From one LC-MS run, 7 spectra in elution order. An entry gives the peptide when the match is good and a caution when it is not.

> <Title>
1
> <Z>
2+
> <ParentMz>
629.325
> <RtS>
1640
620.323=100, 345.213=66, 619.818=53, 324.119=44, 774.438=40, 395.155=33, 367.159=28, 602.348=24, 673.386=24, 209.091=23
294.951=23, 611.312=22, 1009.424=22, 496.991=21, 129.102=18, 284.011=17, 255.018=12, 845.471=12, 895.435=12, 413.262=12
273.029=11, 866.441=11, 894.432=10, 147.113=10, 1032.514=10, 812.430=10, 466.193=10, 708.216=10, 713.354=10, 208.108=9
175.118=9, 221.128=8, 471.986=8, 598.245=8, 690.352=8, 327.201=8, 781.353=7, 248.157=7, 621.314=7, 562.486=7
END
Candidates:
1. QPDAATAGSLPTK selected as M+1	0.90
Assignments: 147.113 y1 +K, 248.157 y2 +T, 345.213 y3 +P, 602.348 y6 +GSL, 673.386 y7 +A, 774.438 y8 +T, 845.471 y9 +A, 129.102 y1-H2O, 327.201 y3-H2O, 208.108 b2-H2O, 209.091 b2-NH3, 324.119 b3-NH3, 395.155 b4-NH3, 466.193 b5-NH3, 781.353 b9-H2O, 894.432 b10-H2O, 619.818 prec-H2O²⁺, 620.323 prec-H2O²⁺ M+1, 895.435 b10-H2O M+1

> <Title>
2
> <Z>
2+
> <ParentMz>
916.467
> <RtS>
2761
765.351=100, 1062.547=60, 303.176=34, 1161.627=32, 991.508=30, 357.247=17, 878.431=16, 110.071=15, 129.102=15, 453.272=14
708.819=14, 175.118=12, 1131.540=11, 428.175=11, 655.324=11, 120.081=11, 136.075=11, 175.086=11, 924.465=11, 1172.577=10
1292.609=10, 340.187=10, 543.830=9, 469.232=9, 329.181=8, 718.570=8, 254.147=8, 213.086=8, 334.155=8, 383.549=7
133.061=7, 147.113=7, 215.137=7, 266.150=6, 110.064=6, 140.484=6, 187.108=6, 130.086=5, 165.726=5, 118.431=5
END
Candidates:
1. GQENQLVALIPYSDQR selected as M+1	0.45
2. GQEN[Deamidated]QLVALIPYSDQR	0.20
3. GQ[Deamidated]ENQLVALIPYSDQR	0.10
4. GQENQ[Deamidated]LVALIPYSDQR	0.10
Assignments for the first candidate: 175.118 y1 +R, 303.176 y2 +Q, 765.351 y6, 878.431 y7 +I, 991.508 y8 +L, 1062.547 y9 +A, 1161.627 y10 +V, 136.075 imm. Y

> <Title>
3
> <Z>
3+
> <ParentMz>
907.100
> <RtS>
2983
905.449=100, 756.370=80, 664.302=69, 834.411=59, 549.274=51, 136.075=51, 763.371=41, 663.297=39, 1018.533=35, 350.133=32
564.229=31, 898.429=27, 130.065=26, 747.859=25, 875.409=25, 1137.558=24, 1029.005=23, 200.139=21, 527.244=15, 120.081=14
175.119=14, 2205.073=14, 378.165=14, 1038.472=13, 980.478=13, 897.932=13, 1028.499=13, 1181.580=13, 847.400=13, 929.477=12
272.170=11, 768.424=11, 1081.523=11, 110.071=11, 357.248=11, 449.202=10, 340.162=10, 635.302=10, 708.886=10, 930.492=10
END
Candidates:
1. GEYVDVPFPNQYQYIAAVDYNPR selected as M+1	0.90
Assignments: 175.119 y1 +R, 272.170 y2 +P, 549.274 y4 +YN, 664.302 y5 +D, 763.371 y6 +V, 834.411 y7 +A, 905.449 y8 +A, 1018.533 y9 +I, 1181.580 y10 +Y, 1028.499 y17²⁺, 350.133 b3 +GEY, 449.202 b4 +V, 564.229 b5 +D, 663.297 b6 +V, 897.932 y15-NH3²⁺, 635.302 a6, 340.162 PNQ internal, 378.165 YVD internal, 120.081 imm. F, 136.075 imm. Y, 898.429 y15-NH3²⁺ M+1, 1029.005 y17²⁺ M+1

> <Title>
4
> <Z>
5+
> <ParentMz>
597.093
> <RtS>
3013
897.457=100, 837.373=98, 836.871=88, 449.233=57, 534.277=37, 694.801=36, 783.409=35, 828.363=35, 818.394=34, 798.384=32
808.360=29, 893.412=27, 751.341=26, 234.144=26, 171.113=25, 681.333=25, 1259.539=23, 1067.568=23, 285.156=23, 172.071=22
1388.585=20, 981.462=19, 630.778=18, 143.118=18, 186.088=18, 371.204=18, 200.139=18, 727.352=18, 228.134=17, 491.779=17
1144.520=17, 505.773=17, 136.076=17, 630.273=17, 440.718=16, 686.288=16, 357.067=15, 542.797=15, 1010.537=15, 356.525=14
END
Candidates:
1. VAAAHGYLNLGQIGNLEDYYHFYHSK selected as M+1	0.90
Assignments: 234.144 y2 +SK, 371.204 y3 +H, 681.333 y5 +FY, 818.394 y6 +H, 981.462 y7 +Y, 1144.520 y8 +Y, 1259.539 y9 +D, 630.273 y9²⁺, 1388.585 y10 +E, 694.801 y10²⁺, 751.341 y11²⁺ +L, 808.360 y12²⁺ +N, 836.871 y13²⁺ +G, 893.412 y14²⁺ +I, 171.113 b2 +VA, 783.409 b8, 897.457 b9 +N, 449.233 b9²⁺, 1010.537 b10 +L, 505.773 b10²⁺, 1067.568 b11 +G, 686.288 y10-NH3²⁺, 828.363 y13-NH3²⁺, 440.718 b9-NH3²⁺, 143.118 a2, 172.071 GN internal, 186.088 GQ internal, 200.139 LN-CO internal, 228.134 LN internal, 285.156 NLG internal, 136.076 imm. Y, 630.778 y9²⁺ M+1, 837.373 y13²⁺ M+1

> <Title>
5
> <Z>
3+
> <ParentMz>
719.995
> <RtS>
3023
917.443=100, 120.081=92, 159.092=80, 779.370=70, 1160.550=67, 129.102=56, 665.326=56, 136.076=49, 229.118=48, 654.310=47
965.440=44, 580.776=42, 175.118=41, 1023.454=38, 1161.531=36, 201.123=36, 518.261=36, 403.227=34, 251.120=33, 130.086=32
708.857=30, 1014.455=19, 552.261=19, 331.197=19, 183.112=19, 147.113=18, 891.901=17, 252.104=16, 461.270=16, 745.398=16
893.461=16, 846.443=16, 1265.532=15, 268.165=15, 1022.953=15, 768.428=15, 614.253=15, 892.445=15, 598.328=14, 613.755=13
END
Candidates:
1. IDFSEWKDDELNFDLDR selected as M+1	0.90
Assignments: 175.118 y1 +R, 403.227 y3 +LD, 518.261 y4 +D, 665.326 y5 +F, 779.370 y6 +N, 892.445 y7 +L, 229.118 b2 +ID, 1265.532 b10, 251.120 y4-NH3²⁺, 201.123 a2, 120.081 imm. F, 159.092 imm. W

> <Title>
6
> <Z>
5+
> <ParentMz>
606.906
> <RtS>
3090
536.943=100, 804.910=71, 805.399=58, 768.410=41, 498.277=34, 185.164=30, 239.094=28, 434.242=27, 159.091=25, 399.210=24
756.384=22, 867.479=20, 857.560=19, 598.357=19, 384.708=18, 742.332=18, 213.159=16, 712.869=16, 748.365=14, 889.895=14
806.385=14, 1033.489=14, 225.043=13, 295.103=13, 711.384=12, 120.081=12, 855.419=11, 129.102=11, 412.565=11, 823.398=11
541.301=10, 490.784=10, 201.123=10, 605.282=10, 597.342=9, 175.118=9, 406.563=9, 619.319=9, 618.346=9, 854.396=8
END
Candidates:
1. EVVHATEGLDWEDKDAPGTLVGNVVHSR	0.90
Assignments: 175.118 y1 +R, 399.210 y3 +HS, 498.277 y4 +V, 597.342 y5 +V, 711.384 y6 +N, 768.410 y7 +G, 384.708 y7²⁺, 867.479 y8 +V, 434.242 y8²⁺, 490.784 y9²⁺ +L, 541.301 y10²⁺ +T, 618.346 y12²⁺ +PG, 412.565 y12³⁺, 823.398 b8, 619.319 b6-H2O, 748.365 b7-H2O, 1033.489 b10-H2O, 889.895 b16-NH3²⁺, 201.123 a2, 185.164 LV-CO internal, 213.159 LV internal, 159.091 imm. W

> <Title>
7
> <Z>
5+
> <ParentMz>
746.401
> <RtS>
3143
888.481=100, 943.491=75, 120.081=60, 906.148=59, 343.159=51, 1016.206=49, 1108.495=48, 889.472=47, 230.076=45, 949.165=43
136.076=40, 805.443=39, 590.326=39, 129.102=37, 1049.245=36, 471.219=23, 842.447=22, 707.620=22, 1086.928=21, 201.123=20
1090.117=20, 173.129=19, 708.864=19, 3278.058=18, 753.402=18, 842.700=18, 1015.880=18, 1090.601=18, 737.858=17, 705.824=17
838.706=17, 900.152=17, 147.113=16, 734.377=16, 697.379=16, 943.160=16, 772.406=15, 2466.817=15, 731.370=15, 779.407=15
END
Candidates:
1. NDIQIVSLQSSEPHPHLDVLLFVEKPGSAQISTK selected as M+1	0.60
2. another sequence or form	0.40
Assignments: 147.113 y1 +K, 888.481 y9, 1090.117 y20²⁺, 906.148 y25³⁺, 230.076 b2 +ND, 343.159 b3 +I, 471.219 b4 +Q, 779.407 b21³⁺, 129.102 y1-H2O, 120.081 imm. F

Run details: Sampled organism(s): Homo sapiens. Proteolysis: trypsin. Fragmentation = HCD.